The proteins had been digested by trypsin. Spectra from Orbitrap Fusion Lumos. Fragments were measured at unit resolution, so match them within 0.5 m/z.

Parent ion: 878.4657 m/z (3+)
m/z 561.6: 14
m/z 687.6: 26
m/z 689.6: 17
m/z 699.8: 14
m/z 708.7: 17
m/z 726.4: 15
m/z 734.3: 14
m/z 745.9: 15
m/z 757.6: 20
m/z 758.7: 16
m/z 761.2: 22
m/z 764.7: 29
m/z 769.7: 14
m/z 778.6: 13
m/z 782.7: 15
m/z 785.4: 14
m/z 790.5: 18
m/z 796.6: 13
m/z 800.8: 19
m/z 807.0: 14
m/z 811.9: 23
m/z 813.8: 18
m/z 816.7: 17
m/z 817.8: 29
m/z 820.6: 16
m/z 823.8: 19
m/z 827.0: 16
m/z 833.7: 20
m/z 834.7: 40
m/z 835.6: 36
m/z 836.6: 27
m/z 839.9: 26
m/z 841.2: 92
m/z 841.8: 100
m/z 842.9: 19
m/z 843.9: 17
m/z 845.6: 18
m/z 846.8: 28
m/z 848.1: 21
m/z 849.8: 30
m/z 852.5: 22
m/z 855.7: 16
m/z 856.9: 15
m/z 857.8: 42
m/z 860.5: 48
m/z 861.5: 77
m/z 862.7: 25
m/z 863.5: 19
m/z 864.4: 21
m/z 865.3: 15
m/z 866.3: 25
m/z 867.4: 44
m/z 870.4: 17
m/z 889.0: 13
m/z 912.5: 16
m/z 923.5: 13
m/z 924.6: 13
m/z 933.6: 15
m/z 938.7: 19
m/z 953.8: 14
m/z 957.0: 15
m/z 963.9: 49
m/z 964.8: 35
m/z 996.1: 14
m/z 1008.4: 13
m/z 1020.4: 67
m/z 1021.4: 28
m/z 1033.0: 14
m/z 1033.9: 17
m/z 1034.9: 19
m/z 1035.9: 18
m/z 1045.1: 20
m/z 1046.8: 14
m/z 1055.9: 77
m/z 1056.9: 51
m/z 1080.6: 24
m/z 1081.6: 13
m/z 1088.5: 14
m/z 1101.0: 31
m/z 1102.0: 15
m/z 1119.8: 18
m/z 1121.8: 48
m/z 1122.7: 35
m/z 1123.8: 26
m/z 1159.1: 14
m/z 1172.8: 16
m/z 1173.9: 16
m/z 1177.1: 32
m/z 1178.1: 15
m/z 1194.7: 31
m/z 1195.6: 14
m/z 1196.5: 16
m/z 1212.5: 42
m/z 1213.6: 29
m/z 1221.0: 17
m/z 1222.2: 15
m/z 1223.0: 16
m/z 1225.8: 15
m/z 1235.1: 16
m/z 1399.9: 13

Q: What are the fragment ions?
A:
ion	m/z
y5	687.6
y6 +F	834.7
y8 +SL	1034.9
y9 +S	1121.8
y14++	839.9
y16++ +FT	963.9
y17++ +I	1020.4
y18++ +A	1055.9
y19++ +Q	1119.8
y21++ +AN	1212.5
y22+++ +P	841.2
b7	708.7
b8 +F	855.7
b13	1399.9
b15++ +IS	800.8
b21++	1173.9
b9-H2O	938.7
y9 iso1	1122.7

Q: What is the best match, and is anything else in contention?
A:
* IPANQAIFTVQSEISSLFHDFLR	0.99